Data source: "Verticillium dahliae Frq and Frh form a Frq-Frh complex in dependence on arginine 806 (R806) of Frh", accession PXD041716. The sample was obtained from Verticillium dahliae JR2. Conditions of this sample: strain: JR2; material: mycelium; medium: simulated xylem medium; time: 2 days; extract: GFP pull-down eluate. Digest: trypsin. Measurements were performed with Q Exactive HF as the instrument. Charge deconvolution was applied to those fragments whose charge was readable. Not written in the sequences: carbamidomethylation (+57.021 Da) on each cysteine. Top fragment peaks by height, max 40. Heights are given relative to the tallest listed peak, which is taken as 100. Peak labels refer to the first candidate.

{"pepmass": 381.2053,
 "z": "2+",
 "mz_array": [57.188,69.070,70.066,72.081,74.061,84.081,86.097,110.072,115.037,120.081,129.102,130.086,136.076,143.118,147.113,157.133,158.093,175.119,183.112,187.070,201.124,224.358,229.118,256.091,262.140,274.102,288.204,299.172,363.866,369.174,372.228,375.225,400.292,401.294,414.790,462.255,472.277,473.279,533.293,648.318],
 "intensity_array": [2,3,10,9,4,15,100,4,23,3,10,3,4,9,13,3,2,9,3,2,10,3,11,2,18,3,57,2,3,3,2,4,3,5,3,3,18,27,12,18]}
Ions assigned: immonium K-NH3 84.08, immonium L/I 86.10, y1-H2O 129.10, y1-NH3 130.09, y1 147.11, DA internal 187.07, a2 201.12, b2 229.12, DAS-H2O internal 256.09, y2 262.14, DAS internal 274.10, b4-H2O 369.17, y3 375.23, y4 462.26, y5 533.29, y6 648.32
Peptide call: IDASIDK, 0.99
Monoisotopic mass: 760.3967 Da
Precursor mass error: -0.8 ppm
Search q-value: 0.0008
Observed mass: 760.396 Da